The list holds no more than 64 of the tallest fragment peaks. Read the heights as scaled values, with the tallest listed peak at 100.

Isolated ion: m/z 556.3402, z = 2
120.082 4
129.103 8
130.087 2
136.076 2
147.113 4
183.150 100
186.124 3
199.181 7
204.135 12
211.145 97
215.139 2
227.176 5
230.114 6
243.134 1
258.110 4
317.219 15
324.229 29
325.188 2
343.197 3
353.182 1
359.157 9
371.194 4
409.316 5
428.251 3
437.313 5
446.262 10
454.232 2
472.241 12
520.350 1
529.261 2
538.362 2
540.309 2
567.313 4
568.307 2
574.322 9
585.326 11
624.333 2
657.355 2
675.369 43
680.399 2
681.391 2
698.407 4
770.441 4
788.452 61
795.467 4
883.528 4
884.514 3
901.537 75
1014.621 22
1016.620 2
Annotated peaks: y1-H2O at 129.103, y1-NH3 at 130.087, y1 at 147.113, a2 at 183.150, y2-H2O at 186.124, internal LI-CO at 199.181, y2 at 204.135, b2 at 211.145, internal LT at 215.139, internal LI at 227.176, internal TQ at 230.114, internal EL at 243.134, internal QE at 258.110, y3 at 317.219, b3 at 324.229, internal LTQ-H2O at 325.188, internal LTQ at 343.197, internal QEL-H2O at 353.182, internal TQE at 359.157, internal QEL at 371.194, a4 at 409.316, y4-H2O at 428.251, b4 at 437.313, y4 at 446.262, internal LTQE at 472.241, b5-H2O at 520.350, b5 at 538.362, y5 at 574.322, y6-H2O at 657.355, y6 at 675.369, y7-H2O at 770.441, y7 at 788.452, b7 at 795.467, y8-H2O at 883.528, y8-NH3 at 884.514, y8 at 901.537, y9 at 1014.621
Rank 1: PLILTQELGK - 99%
Modified residues: none; Precursor mass error: +0.9 ppm; Order not shown by the fragments: none

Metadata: Derived from Homo sapiens. These are HCD spectra.